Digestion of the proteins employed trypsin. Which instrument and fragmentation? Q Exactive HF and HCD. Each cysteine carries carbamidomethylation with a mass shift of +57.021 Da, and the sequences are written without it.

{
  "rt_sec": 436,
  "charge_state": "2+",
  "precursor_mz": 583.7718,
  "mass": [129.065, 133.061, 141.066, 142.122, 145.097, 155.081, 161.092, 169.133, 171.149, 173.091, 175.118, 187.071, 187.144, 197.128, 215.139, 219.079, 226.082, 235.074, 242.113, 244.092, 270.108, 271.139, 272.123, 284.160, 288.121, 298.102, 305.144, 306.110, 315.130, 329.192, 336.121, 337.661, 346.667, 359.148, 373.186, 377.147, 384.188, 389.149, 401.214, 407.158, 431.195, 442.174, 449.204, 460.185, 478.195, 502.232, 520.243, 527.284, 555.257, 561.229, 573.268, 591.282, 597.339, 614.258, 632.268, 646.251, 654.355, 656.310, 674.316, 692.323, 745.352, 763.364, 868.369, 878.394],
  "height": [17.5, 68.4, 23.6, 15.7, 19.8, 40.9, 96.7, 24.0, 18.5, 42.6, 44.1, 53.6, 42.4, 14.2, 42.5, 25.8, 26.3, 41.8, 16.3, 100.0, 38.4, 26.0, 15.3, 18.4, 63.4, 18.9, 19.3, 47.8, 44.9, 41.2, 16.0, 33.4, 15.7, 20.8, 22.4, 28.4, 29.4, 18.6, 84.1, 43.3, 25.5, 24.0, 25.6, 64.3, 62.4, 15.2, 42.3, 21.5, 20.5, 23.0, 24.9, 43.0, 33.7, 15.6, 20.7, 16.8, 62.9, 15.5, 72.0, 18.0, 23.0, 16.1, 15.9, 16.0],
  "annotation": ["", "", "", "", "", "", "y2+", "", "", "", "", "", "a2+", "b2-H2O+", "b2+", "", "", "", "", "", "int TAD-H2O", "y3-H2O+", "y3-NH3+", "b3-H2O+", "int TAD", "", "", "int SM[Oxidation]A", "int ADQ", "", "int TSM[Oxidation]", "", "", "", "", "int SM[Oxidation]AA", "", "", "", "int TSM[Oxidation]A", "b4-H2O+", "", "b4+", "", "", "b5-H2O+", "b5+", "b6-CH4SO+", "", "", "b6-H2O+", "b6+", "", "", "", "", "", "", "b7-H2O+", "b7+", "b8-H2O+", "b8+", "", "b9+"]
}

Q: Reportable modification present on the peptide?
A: Yes. Reportable: oxidation on M4.

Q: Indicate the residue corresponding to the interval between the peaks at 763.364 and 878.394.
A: gap=115.030; residue=aspartate (D); residue mass=115.027

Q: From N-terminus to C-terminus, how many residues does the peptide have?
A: The peptide is 12 residues long.

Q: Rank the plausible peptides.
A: ITSM[Oxidation]AATADQAA [0.99]

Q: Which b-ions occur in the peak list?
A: b2, b4, b5, b6, b7, b8 and b9.

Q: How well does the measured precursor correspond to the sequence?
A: Referenced to the computed m/z of 583.7715, the error is +0.5 ppm.

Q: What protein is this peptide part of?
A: non-specific serine/threonine protein kinase (AT9943_LOCUS10040, A0A7G2EM74), residues 650 to 661 (other genes whose proteins hold it: 9).